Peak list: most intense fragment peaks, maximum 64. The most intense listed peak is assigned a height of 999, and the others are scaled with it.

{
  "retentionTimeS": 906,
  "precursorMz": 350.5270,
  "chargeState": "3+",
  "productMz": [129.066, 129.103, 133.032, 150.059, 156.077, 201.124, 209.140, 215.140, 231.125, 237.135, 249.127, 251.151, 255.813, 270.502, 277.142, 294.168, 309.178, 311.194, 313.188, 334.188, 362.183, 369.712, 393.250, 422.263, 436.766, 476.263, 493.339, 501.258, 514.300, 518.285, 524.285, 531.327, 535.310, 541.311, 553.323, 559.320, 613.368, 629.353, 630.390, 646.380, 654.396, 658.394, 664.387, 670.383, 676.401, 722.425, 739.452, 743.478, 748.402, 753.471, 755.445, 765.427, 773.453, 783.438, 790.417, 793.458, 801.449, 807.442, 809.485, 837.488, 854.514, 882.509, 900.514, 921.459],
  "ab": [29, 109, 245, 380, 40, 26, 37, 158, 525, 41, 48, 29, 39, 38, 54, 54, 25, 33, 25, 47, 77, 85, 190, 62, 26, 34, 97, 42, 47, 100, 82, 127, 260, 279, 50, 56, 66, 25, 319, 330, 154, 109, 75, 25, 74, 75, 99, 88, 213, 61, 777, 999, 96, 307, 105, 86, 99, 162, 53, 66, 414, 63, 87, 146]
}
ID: ELHRKHVM [confident, 99%]
Modified residues: none
Monoisotopic mass: 1048.5600 Da
Explained intensity: 25%
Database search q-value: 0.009
Source protein: Serine/threonine-protein kinase TAO3 (TAOK3, Q9H2K8)
Position in protein: 696-703
Taxon: Homo sapiens
Neutral mass: 1048.559 Da
Order not fixed by the main ion series: E1-L2, R4-K5
Ions assigned:
150.06 y1
215.14 a2
249.13 y2
362.18 b3-H2O
422.26 int(HRK)
518.29 b4-H2O
559.32 int(HRKH)
646.38 b5-H2O
664.39 b5
670.38 y5
773.45 a6
783.44 b6-H2O
790.42 y6-NH3
801.45 b6
807.44 y6
882.51 b7-H2O
900.51 b7

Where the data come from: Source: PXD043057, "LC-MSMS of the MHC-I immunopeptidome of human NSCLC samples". Sample: Homo sapiens. Experimental condition: material: lung tumor tissue; clinical group: non-small cell lung carcinoma; extract: MHC class I immunoprecipitation (W6/32), eluted peptides. These peptides were analyzed without prior protease digestion. The measurements were made on orbitrap.